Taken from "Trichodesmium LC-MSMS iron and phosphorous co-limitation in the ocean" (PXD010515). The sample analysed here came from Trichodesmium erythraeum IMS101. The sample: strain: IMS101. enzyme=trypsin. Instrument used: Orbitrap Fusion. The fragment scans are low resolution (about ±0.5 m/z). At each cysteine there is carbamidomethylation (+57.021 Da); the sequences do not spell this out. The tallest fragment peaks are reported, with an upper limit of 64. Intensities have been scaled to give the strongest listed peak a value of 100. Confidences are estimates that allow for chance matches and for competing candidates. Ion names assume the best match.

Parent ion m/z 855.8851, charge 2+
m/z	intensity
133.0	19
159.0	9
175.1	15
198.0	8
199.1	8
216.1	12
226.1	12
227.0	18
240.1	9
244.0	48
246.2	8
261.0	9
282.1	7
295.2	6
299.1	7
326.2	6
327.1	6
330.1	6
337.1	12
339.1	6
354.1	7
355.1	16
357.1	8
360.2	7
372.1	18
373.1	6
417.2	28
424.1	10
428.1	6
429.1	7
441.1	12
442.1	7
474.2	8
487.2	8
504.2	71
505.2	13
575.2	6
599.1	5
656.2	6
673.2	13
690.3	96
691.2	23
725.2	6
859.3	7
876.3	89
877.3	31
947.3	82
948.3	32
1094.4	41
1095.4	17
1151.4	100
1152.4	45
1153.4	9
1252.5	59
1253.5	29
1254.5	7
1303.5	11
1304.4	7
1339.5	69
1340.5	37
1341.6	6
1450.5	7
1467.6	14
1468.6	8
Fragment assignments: 1151.4 -> y10 | 690.3 -> y6 | 876.3 -> y7 | 947.3 -> y8 | 504.2 -> y5 | 1339.5 -> y12 | 1252.5 -> y11 | 244.0 -> b2 | 1152.4 -> y10 isotope | 1094.4 -> y9 | 1340.5 -> y12 isotope | 948.3 -> y8 isotope | 877.3 -> y7 isotope | 1253.5 -> y11 isotope | 417.2 -> y4 | 691.2 -> y6 isotope | 372.1 -> b3 | 227.0 -> b2-NH3 | 1095.4 -> y9 isotope | 355.1 -> b3-NH3 | 175.1 -> y1 | 1467.6 -> y13 | 673.2 -> y6-NH3 | 505.2 -> y5 isotope | 226.1 -> b2-H2O | 216.1 -> a2 | 441.1 -> b4-H2O | 159.0 -> imm(W) | 487.2 -> y5-NH3 | 246.2 -> y2 | 1468.6 -> y13 isotope | 474.2 -> y8^2+ | 859.3 -> y7-NH3 | 1450.5 -> y13-NH3 | 360.2 -> y3 | 354.1 -> b3-H2O | 373.1 -> b3 isotope | 725.2 -> y13-H2O^2+ | 599.1 -> b6-H2O
Peptide: DQQSTGFAWWSGNAR, almost certain
Mods: none; Chemical formula: C75H103N23O24; Calculated mass: 1709.7546 Da; Explained intensity: 85%; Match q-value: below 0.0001; Protein match: Photosystem II CP43 reaction center protein (psbC, Q118V6); Location: 13-27; Observed mass: 1709.756 Da